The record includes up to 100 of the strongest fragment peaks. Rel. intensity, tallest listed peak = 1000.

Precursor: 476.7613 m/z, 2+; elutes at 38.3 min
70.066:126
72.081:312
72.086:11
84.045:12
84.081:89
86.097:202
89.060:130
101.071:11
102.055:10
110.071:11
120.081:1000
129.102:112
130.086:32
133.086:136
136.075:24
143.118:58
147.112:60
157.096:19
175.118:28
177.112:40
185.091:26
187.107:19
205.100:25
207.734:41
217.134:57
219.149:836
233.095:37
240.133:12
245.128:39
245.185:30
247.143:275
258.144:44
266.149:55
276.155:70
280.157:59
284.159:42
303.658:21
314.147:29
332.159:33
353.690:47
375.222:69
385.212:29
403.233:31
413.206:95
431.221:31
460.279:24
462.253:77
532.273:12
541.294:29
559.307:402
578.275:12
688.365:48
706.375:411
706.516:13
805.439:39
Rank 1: FVFPSVEK [0.99]
Mods: none; Chemical formula: C47H69N9O12; Theoretical neutral mass: 951.5066 Da; Error: +1.6 ppm; Stretches of unproven order: none
Fragment assignments: 147.11 [y1], 276.16 [y2], 375.22 [y3], 462.25 [y4], 559.31 [y5], 280.16 [y5++], 706.38 [y6], 353.69 [y6++], 805.44 [y7], 247.14 [b2], 129.10 [y1-H2O], 130.09 [y1-NH3], 258.14 [y2-H2O], 541.29 [y5-H2O], 688.37 [y6-H2O], 219.15 [a2], 157.10 [PS-CO internal], 185.09 [PS internal], 187.11 [SV internal], 217.13 [FP-CO internal], 245.13 [FP internal], 266.15 [PSV-H2O internal], 284.16 [PSV internal], 314.15 [FPS-H2O internal], 332.16 [FPS internal], 70.07 [immonium P], 72.08 [immonium V], 84.05 [immonium E-H2O], 84.08 [immonium K-NH3], 102.06 [immonium E], 120.08 [immonium F]

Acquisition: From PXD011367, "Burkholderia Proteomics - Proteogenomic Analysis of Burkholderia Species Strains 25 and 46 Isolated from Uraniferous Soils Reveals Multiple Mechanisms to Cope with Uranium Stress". This one is from Burkholderia sp. H5.7(2011). Sample conditions: strain: SRS-46; genome: SAMN08567954; material: cells; treatment: uranyl nitrate; dose: 1000 µM uranium; time: 1 day; medium: 4 M medium with 0.04% yeast extract. The peptides result from digestion with trypsin. The peptides were measured on Q Exactive.